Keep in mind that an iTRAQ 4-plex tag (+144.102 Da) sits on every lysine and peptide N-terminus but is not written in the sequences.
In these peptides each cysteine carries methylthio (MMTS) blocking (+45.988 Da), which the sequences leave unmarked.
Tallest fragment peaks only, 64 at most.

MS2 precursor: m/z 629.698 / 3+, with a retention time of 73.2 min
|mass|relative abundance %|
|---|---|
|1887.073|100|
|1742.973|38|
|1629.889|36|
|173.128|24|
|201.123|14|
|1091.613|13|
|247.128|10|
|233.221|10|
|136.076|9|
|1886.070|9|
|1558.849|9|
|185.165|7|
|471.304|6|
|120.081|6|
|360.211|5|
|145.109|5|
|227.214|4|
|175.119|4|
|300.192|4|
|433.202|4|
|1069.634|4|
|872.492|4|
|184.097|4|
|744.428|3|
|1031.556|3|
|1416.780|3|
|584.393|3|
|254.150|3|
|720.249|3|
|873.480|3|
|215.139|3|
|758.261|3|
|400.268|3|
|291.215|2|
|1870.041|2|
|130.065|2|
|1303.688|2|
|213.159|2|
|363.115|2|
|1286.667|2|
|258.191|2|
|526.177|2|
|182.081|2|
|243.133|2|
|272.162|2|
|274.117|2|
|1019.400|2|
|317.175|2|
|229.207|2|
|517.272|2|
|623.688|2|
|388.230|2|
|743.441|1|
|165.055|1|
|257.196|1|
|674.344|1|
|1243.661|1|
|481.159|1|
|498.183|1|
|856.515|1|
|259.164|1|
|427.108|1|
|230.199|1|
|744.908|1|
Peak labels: 175.119 = y1 +R | 388.230 = y3 +NV | 517.272 = y4 +E | 743.441 = y6 +LL | 856.515 = y7 +L | 1069.634 = y10 +GGV | 1303.688 = y12 +PD[Cation:Na] | 1416.780 = y13 +L | 1558.849 = y15 +AA | 1629.889 = y16 +A | 258.191 = b1 +L | 400.268 = b3 +AA | 471.304 = b4 +A | 584.393 = b5 +L | 1031.556 = b10 | 1286.667 = y12-NH3 | 230.199 = a1 | 623.688 = parent-H2O+++ | 1887.073 = parent | 145.109 = whole tag
Plausible peptides:
* LAAALPDGGVLLLENVR and a sodium ion in place of a proton (+21.982 Da), position not fixed by the fragments (very likely, 90%)
Measured neutral mass: 1886.072 Da

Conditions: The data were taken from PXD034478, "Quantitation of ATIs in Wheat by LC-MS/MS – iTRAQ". Organisms in this study: Triticum aestivum and Triticum turgidum subsp. durum. Sample details: material: wholemeal flour (grain); extract: total extractable protein (50% 1-propanol, Tris-HCl, DTT), tryptic peptides; itraq mix: control cultivar (114, 116) and ATI-silenced line (115, 117). Enzyme used for proteolysis: trypsin. Data acquired on Q Exactive HF.